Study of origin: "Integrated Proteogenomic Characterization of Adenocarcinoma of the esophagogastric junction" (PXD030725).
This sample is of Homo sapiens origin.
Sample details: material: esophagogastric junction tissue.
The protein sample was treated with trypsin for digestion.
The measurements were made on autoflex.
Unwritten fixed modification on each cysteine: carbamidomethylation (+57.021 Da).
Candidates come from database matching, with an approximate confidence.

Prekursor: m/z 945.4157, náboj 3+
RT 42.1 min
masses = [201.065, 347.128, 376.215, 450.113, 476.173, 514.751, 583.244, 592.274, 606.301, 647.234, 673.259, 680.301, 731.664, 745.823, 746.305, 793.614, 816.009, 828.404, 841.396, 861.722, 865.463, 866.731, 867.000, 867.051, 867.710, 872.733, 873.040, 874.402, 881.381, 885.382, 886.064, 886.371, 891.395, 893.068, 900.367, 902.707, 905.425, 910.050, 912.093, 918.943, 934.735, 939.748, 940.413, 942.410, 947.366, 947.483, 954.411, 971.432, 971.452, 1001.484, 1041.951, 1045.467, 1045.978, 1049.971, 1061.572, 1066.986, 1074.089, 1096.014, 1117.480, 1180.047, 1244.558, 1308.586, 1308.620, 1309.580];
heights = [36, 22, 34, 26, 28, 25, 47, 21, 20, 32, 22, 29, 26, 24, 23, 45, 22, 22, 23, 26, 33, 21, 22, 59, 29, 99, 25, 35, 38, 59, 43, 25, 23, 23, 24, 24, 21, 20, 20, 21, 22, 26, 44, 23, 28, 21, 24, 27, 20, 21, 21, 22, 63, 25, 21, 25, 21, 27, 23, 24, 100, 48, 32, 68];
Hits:
* W(+31.99)QEGNVFSCSVMHEALHNHYTQK [0.40]
Assigned peaks: 347.128 -> b2 | 376.215 -> y3 | 476.173 -> b3 | 647.234 -> b5 | 746.305 -> b6 | 939.748 -> parent-NH3+++ | 954.411 -> b16++ | 971.432 -> y16++ | 1180.047 -> y20++ | 1244.558 -> y21++ | 1308.586 -> y22++